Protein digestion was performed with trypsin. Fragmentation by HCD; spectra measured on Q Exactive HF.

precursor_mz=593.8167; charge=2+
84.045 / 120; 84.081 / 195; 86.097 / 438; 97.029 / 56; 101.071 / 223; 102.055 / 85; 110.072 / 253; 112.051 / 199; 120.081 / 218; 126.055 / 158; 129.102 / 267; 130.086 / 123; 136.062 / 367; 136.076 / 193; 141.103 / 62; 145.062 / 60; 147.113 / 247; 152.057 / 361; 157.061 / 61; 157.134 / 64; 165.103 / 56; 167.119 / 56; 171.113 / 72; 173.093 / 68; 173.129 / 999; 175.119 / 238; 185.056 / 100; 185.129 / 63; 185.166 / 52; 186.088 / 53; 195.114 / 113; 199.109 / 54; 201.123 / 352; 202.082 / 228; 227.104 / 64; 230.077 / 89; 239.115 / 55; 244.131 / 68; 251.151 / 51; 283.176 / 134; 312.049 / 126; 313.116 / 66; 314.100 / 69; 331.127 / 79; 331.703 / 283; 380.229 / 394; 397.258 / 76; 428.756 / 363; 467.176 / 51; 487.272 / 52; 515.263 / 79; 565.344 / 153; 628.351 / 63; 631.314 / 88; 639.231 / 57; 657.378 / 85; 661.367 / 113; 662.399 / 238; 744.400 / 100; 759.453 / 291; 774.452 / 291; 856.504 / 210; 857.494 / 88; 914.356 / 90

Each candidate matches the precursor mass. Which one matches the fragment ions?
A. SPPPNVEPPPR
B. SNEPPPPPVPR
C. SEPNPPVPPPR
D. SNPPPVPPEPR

Chosen: B (SNEPPPPPVPR). The b and y ions that match come to 1 for A, 11 for B, 7 for C and 2 for D.

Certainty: confident, 99%
Assigned peaks: 175.119 [y1+], 565.344 [y5+], 283.176 [y5++], 662.399 [y6+], 331.703 [y6++], 759.453 [y7+], 380.229 [y7++], 856.504 [y8+], 428.756 [y8++], 202.082 [b2+], 331.127 [b3+], 185.056 [b2-NH3+], 313.116 [b3-H2O+], 314.100 [b3-NH3+], 84.045 [imm E-H2O], 102.055 [imm E]